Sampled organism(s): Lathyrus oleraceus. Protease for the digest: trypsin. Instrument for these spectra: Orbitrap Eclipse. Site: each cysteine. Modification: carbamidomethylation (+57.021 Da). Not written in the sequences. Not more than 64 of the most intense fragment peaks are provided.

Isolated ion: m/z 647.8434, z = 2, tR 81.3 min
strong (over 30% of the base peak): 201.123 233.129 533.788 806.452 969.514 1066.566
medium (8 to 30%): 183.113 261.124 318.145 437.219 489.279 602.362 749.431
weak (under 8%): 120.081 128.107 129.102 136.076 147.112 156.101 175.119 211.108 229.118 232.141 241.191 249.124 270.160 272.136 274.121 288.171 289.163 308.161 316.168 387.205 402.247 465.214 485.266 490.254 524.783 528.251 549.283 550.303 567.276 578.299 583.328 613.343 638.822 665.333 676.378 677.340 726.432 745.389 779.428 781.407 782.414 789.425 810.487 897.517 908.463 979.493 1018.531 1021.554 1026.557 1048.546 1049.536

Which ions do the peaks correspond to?
120.081 [Imm-F] | 136.076 [Imm-Y] | 175.119 [y1] | 201.123 [a2] | 211.108 [b2-18] | 229.118 [b2] | 233.129 [int. PY-28] | 261.124 [int. PY] | 272.136 [y2-17] | 289.163 [y2] | 308.161 [b3-18] | 318.145 [int. PYG] | 402.247 [y3] | 465.214 [int. PYGF] | 485.266 [y8(2+)] | 489.279 [y4] | 524.783 [y9-18(2+)] | 528.251 [b5-18] | 533.788 [y9(2+)] | 578.299 [int. PYGFL] | 602.362 [y5] | 665.333 [int. PYGFLS] | 749.431 [y6] | 789.425 [y7-17] | 806.452 [y7] | 969.514 [y8] | 1049.536 [y9-17] | 1066.566 [y9]

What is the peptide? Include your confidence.
1. EVPYGFLSLNR (prob. 99%)

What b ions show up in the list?
b2.